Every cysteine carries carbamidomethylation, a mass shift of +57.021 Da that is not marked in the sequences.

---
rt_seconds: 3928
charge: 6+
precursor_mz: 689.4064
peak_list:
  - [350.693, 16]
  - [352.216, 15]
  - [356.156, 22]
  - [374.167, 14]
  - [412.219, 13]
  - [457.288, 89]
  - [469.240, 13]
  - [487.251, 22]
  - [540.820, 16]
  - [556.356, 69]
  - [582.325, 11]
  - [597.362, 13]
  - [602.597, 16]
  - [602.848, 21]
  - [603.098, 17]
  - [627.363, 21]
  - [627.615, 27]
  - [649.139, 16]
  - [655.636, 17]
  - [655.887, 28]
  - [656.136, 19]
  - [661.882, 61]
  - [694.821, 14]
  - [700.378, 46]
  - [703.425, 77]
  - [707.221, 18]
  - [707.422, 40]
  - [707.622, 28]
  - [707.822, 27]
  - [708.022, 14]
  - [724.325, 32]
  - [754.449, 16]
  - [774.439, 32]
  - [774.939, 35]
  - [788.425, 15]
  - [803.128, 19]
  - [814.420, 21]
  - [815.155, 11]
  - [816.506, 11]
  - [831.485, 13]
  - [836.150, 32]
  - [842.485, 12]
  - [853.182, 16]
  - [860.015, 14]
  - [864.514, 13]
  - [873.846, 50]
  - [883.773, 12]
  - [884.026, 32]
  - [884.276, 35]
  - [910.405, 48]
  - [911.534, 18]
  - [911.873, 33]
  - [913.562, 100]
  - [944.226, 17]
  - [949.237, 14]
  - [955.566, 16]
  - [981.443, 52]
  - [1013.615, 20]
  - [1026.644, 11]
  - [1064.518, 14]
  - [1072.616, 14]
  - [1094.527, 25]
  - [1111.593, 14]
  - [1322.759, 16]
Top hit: SGTQLLPAEPIRLPLLPLRDVVVFPHM(+15.99)VIPLFVGRPK, very likely, 90%
Molecular formula: C195H320N50O46S
Monoisotopic mass: 4130.3959 Da
Mass error: -0.3 ppm
Neutral mass: 4130.395 Da
Residues whose order the peaks leave open: S1-Q4, L6-V28, G34-K37
Annotation: 352.216 = y6++; 356.156 = b4-H2O; 374.167 = b4; 457.288 = y4; 469.240 = b5-H2O; 487.251 = b5; 556.356 = y5; 582.325 = b6-H2O; 703.425 = y6; 816.506 = y7; 913.562 = y8; 1026.644 = y9

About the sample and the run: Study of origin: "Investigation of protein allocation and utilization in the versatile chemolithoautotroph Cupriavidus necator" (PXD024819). Taxon: Cupriavidus necator H16. Sample details: strain: H16 (DSM 428); genome: GCA_000009285.2; material: whole cells; setting: chemostat steady state; medium: minimal medium, ammonium limitation (fructose carbon source); dilution rate: 0.20 per hour. Proteolysis: trypsin. Mass spectrometer Q Exactive HF, fragmentation HCD.